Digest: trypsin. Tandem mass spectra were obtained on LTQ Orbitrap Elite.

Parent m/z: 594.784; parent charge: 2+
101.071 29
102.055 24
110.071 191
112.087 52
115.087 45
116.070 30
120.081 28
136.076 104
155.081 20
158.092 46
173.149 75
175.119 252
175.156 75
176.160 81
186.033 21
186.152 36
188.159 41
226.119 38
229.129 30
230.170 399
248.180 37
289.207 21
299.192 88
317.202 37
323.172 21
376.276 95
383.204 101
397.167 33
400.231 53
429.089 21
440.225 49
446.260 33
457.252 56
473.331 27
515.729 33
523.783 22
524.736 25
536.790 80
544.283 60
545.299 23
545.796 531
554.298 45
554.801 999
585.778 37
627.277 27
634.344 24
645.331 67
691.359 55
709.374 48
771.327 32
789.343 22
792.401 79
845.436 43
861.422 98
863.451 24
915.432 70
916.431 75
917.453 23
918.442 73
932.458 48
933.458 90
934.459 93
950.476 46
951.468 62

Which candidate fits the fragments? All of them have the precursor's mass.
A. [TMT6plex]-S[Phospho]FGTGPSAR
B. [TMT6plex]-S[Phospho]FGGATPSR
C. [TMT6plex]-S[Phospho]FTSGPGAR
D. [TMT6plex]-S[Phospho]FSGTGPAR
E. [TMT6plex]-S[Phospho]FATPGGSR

Answer C: [TMT6plex]-S[Phospho]FTSGPGAR. The matched b and y ions number 5 for A, 5 for B, 10 for C, 7 for D and 5 for E.

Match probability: 0.99
What each peak is:
112.087 Imm-R-NH3
120.081 Imm-F
158.092 y1-NH3
175.119 y1
226.119 int PGA
229.129 y5²⁺
230.170 tag ion
323.172 y7²⁺
383.204 y4-NH3
397.167 b1
400.231 y4
440.225 y5-NH3
446.260 b2-H3PO4
457.252 y5
544.283 y6
545.796 precursor-H3PO4²⁺
585.778 precursor-H2O²⁺
627.277 b3-H2O
634.344 b4-H3PO4
645.331 y7
691.359 b5-H3PO4
771.327 b5-H2O
789.343 b5
792.401 y8
845.436 b7-H3PO4